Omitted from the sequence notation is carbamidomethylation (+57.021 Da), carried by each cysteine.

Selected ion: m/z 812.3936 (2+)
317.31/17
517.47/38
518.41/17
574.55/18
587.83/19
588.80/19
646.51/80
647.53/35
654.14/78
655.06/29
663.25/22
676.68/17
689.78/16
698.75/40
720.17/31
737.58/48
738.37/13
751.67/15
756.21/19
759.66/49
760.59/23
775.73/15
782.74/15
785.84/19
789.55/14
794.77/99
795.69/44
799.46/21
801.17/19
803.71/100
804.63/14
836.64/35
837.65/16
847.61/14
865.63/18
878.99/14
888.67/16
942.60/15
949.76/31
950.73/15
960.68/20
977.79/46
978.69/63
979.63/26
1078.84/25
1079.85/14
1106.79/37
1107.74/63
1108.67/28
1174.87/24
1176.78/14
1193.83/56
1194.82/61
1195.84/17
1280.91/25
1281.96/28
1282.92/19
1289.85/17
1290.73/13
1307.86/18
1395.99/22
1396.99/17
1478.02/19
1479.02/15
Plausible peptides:
1. LDDSSEW[Dioxidation]IESLGIK, probability 90%
Modifications: dioxidation on W7 | Elemental formula: C70H110N16O28 | Theoretical neutral mass: 1622.7675 Da | Precursor error: +3.1 ppm | Stretches of unproven order: G12-I13
Explained peaks: 317.31 [y3], 517.47 [y5], 646.51 [y6], 759.66 [y7], 977.79 [y8], 1106.79 [y9], 1193.83 [y10], 1280.91 [y11], 1395.99 [y12], 698.75 [y12 2+], 756.21 [y13 2+], 518.41 [b5], 865.63 [b7], 978.69 [b8], 1107.74 [b9], 1194.82 [b10], 1307.86 [b11], 1478.02 [b13], 847.61 [b7-H2O], 960.68 [b8-H2O], 1289.85 [b11-H2O], 1176.78 [y10-NH3 or b10-H2O], 803.71 [parent-H2O 2+], 760.59 [y7 iso1], 979.63 [b8 iso1], 1108.67 [b9 iso1], 1195.84 [b10 iso1], 1290.73 [b11-H2O iso1], 1396.99 [y12 iso1], 1479.02 [b13 iso1]

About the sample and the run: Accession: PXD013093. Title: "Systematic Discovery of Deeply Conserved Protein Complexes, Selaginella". The sample was obtained from Selaginella moellendorffii. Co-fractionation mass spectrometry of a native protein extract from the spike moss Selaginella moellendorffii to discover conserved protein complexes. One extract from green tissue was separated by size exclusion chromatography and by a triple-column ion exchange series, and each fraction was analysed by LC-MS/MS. Experimental condition: run type: fraction series; material: green tissue; extract: native protein extract, size exclusion chromatography; fraction: SEC fraction 30. The proteins were cleaved with trypsin. Run on Orbitrap Fusion Lumos. Fragment tolerance: 0.5 m/z.